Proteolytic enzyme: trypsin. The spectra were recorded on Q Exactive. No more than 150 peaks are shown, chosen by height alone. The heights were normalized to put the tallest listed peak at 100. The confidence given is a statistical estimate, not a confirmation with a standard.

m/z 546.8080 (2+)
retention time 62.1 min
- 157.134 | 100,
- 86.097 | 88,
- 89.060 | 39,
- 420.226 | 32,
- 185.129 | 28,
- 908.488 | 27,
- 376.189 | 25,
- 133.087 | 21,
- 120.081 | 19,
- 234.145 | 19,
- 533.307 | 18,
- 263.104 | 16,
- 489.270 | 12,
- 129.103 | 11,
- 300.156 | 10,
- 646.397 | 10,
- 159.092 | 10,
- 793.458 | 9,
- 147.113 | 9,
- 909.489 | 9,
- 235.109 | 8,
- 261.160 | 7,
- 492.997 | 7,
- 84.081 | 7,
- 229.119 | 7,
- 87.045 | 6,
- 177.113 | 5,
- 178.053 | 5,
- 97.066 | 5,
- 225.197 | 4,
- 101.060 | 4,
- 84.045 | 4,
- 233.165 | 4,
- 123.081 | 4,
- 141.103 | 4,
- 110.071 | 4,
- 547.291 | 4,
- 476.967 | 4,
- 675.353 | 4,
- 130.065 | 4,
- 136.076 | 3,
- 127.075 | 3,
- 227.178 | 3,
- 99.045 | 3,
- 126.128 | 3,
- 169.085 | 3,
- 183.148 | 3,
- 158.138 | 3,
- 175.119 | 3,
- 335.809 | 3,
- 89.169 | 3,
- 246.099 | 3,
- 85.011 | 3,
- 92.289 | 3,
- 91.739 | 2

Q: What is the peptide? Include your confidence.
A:
1. ALDFLLWSK 99%

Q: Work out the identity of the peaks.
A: 84.081: immonium K-NH3; 86.097: immonium L/I; 120.081: immonium F; 129.103: y1-H2O; 147.113: y1; 157.134: a2; 158.138: a2 13C; 159.092: immonium W; 185.129: b2; 227.178: LL internal; 229.119: LD internal; 233.165: FL-CO internal; 234.145: y2; 235.109: DF-CO internal; 261.160: FL internal; 263.104: DF internal; 300.156: b3; 376.189: LDF internal; 420.226: y3; 489.270: LDFL internal; 533.307: y4; 646.397: y5; 793.458: y6; 908.488: y7; 909.489: y7 13C

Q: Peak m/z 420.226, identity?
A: mz=420.226; ion=y3; description=the last 3 residues (WSK), charge 1+

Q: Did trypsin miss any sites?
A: No site was missed.

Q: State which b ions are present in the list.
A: b2 and b3.